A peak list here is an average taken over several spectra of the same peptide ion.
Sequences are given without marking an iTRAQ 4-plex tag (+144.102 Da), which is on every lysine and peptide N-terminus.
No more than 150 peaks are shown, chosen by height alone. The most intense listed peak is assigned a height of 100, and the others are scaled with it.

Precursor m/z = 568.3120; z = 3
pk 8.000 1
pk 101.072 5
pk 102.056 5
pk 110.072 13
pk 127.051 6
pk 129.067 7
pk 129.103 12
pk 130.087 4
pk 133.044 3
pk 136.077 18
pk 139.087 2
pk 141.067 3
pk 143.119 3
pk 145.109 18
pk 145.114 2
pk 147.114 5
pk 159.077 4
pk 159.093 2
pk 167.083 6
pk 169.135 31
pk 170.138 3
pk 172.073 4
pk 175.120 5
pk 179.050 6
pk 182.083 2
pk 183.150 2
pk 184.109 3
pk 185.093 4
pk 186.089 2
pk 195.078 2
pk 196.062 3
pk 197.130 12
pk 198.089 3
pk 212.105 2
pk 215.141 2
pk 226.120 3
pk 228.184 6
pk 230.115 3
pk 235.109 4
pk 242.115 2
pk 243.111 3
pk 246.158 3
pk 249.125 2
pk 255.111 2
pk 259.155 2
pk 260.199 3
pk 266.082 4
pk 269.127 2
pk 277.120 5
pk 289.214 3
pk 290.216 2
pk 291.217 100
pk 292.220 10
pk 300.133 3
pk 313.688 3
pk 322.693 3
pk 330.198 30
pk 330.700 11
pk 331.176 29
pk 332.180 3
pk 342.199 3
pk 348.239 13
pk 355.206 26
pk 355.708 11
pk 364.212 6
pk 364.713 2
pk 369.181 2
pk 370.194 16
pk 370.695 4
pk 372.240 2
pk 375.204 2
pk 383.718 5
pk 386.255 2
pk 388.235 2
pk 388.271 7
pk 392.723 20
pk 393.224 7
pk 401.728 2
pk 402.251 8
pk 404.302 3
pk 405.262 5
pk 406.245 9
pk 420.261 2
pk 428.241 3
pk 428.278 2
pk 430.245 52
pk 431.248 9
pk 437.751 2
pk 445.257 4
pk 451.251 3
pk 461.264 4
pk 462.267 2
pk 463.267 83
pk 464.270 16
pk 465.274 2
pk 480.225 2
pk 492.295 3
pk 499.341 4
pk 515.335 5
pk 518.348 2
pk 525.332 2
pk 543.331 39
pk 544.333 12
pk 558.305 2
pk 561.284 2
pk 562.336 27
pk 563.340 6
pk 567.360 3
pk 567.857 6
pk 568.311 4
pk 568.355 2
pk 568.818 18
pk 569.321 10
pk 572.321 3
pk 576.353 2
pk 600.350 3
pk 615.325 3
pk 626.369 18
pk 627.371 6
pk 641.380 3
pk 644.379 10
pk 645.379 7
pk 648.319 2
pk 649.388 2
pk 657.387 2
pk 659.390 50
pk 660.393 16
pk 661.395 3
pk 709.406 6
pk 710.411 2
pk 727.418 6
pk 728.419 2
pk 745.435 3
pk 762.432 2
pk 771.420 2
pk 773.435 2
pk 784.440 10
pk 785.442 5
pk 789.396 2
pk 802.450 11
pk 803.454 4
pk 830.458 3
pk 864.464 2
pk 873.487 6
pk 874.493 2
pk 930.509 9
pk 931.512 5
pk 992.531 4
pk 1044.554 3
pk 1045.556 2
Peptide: ADVLTTGAGNPVGDK (prob. 0.99)
Elemental formula: C67[13C]6H123N19[15N]2O25
Share of listed intensity explained: 65%
Backbone bonds with an ion: 12 of 14
Residues the ladder does not order: A1-D2, T6-G7
Matched peaks: 291.217 = y1 | 406.245 = y2 | 463.267 = y3 | 562.336 = y4 | 659.390 = y5 | 330.198 = y5++ | 773.435 = y6 | 830.458 = y7 | 451.251 = y8++ | 331.176 = b2 | 430.245 = b3 | 543.331 = b4 | 644.379 = b5 | 802.450 = b7 | 873.487 = b8 | 930.509 = b9 | 1044.554 = b10 | 388.235 = y2-H2O | 445.257 = y3-H2O | 544.333 = y4-H2O | 641.380 = y5-H2O | 626.369 = b5-H2O | 727.418 = b6-H2O | 784.440 = b7-H2O | 402.251 = a3 | 515.335 = a4 | 568.311 = parent+++ | 101.072 = internal GA-CO | 129.067 = internal GA | 141.067 = internal TG-H2O | 159.077 = internal TG | 169.135 = internal PV-CO | 172.073 = internal GN | 184.109 = internal NP-CO | 186.089 = internal GAG | 197.130 = internal PV | 212.105 = internal NP | 215.141 = internal LT | 230.115 = internal TGA | 243.111 = internal AGN | 269.127 = internal GNP | 300.133 = internal GAGN | 369.181 = internal PVGD | 145.109 = intact tag | 170.138 = internal PV-CO isotope | 292.220 = y1 isotope | 330.700 = y5++ isotope | 332.180 = b2 isotope | 431.248 = b3 isotope | 464.270 = y3 isotope | 465.274 = y3 2nd isotope | 563.340 = y4 isotope | 627.371 = b5-H2O isotope | 645.379 = b5 isotope | 660.393 = y5 isotope | 661.395 = y5 2nd isotope | 728.419 = b6-H2O isotope | 785.442 = b7-H2O isotope | 803.454 = b7 isotope | 874.493 = b8 isotope | 931.512 = b9 isotope | 1045.556 = b10 isotope

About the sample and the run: Origin (species): Plasmodium falciparum. MS/MS fragmentation: HCD.